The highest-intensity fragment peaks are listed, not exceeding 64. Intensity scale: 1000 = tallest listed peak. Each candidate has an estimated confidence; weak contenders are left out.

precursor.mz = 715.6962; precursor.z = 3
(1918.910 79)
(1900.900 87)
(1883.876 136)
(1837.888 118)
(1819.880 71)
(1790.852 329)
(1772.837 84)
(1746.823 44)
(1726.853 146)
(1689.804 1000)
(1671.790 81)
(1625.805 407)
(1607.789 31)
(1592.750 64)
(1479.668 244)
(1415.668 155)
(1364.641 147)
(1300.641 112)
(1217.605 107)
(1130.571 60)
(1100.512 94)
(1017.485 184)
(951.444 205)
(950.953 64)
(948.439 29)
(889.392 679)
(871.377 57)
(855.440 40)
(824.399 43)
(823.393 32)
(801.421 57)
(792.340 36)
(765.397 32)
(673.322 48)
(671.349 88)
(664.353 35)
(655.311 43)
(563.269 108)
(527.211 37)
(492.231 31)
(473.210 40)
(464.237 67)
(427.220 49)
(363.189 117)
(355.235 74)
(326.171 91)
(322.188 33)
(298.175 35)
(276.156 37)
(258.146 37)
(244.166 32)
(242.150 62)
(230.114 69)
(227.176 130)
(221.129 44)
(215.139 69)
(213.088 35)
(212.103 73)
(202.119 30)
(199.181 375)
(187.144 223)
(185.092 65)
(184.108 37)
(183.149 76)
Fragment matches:
m/z 276.16: y2
m/z 363.19: y3
m/z 492.23: y4
m/z 563.27: y5
m/z 792.34: y7
m/z 889.39: y8
m/z 1017.49: y9
m/z 1130.57: y10
m/z 1217.61: y11
m/z 1364.64: y12
m/z 1479.67: y13
m/z 1592.75: y14
m/z 1689.80: y15
m/z 1790.85: y16
m/z 1918.91: y17
m/z 227.18: b2
m/z 355.24: b3
m/z 258.15: y2-H2O
m/z 871.38: y8-H2O
m/z 1300.64: y12-CH4SO
m/z 1415.67: y13-CH4SO
m/z 1625.81: y15-CH4SO
m/z 1671.79: y15-H2O
m/z 1726.85: y16-CH4SO
m/z 1772.84: y16-H2O
m/z 1900.90: y17-H2O
m/z 950.95: y17-H2O(2+)
m/z 951.44: y17-NH3(2+)
m/z 199.18: a2
m/z 184.11: internal PN-CO
m/z 202.12: internal QT-CO
m/z 212.10: internal PN
m/z 230.11: internal QT
m/z 242.15: internal LQ
m/z 326.17: internal PID
m/z 427.22: internal TPID
m/z 473.21: internal PIDM(+15.99)
m/z 527.21: internal PNDAE
m/z 673.32: internal PIDM(+15.99)SL
Best hit: LLQTPIDM(+15.99)SLKPNDAESEK (0.99)
PTMs: oxidation on M8
Calculated mass: 2144.0671 Da
Share of listed intensity explained: 79%
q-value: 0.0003
Source protein: Pyruvate decarboxylase isozyme 1 (PDC1, P06169)
Protein positions: 180-198
Organism: Saccharomyces cerevisiae
Order not shown by the fragments: N13-D14, E18-K19

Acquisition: Material from Saccharomyces cerevisiae was analysed. Sample details: material: affinity pull-down eluate. The protease here was trypsin. Run on Orbitrap Fusion Lumos. Multiply charged fragments may be listed at their singly charged m/z, since the data were charge-deconvoluted.